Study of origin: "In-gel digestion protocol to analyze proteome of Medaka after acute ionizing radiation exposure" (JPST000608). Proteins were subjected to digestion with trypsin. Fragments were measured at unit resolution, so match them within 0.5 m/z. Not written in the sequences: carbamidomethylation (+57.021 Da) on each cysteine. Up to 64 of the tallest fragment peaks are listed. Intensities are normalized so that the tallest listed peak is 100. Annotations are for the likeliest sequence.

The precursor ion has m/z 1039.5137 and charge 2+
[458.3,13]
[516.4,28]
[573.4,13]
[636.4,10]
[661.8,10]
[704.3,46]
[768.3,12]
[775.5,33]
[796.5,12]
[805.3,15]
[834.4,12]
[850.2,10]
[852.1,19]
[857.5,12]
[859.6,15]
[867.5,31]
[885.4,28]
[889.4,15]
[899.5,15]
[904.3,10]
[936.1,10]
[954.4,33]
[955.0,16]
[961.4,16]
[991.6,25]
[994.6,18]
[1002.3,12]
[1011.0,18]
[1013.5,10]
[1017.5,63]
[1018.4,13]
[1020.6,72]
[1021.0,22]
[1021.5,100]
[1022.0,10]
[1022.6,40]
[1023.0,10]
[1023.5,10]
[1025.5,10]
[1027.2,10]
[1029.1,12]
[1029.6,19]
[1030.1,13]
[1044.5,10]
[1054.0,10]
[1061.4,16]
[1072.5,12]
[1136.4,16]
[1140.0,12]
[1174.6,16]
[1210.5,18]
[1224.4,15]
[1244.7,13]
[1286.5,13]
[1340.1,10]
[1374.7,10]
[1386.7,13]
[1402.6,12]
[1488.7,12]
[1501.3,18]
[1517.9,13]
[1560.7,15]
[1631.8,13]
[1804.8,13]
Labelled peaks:
y4 458.3
y5 573.4
y6 704.3
y7 775.5
y9 1017.5
y11 1244.7
y13 1402.6
y14 1517.9
y15 1631.8
y17²⁺ 954.4
b8 834.4
b10 1061.4
b11 1174.6
b13 1374.7
b17 1804.8
b10-NH3 1044.5
b12-NH3 1286.5
b14-NH3 1488.7
y9 M+1 1018.4
Top hit: AVFENDGTNILEAMDLAVR, probability 99%
Modified residues: none | Chemical formula: C89H144N24O31S | Theoretical neutral mass: 2077.0150 Da | Bonds covered: 12 of 18 | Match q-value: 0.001